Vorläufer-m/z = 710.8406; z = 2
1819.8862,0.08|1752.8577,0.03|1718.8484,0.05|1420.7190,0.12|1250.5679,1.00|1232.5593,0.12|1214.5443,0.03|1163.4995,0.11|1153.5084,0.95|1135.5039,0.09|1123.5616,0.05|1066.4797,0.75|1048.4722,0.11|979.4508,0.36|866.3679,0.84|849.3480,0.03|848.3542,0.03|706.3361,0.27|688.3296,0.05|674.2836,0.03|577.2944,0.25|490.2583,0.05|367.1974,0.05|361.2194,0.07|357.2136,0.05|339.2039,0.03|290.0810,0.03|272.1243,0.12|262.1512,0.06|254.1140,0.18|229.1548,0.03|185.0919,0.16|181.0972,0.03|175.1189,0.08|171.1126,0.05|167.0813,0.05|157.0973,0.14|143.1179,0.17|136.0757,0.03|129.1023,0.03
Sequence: GIPSSLC[+57.0215]ESEVSR - 0.99
Modifications: carbamidomethylation on C7
Theoretical neutral mass: 1419.6664 Da
Precursor error: +0.2 ppm
Matched intensity: 90%
Explained peaks:
a2	143.12
int(PS-CO)	157.10
int(PS-H2O)	167.08
b2	171.11
y1	175.12
int(PS)	185.09
int(PSS-H2O)	254.11
y2	262.15
int(PSS)	272.12
int(C[+57.0215]E)	290.08
y3	361.22
y4	490.26
y5	577.29
int(PSSLC[+57.0215]E)	674.28
y6-H2O	688.33
y6	706.34
y7-H2O	848.35
y7-NH3	849.35
y7	866.37
y8	979.45
y9-H2O	1048.47
y9	1066.48
y10-H2O	1135.50
y10	1153.51
y11-H2O	1232.56
y11	1250.57

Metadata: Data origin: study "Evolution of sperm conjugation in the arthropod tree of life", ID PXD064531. Proteolytic enzyme: trypsin. What were the spectra measured on? Orbitrap Fusion Lumos.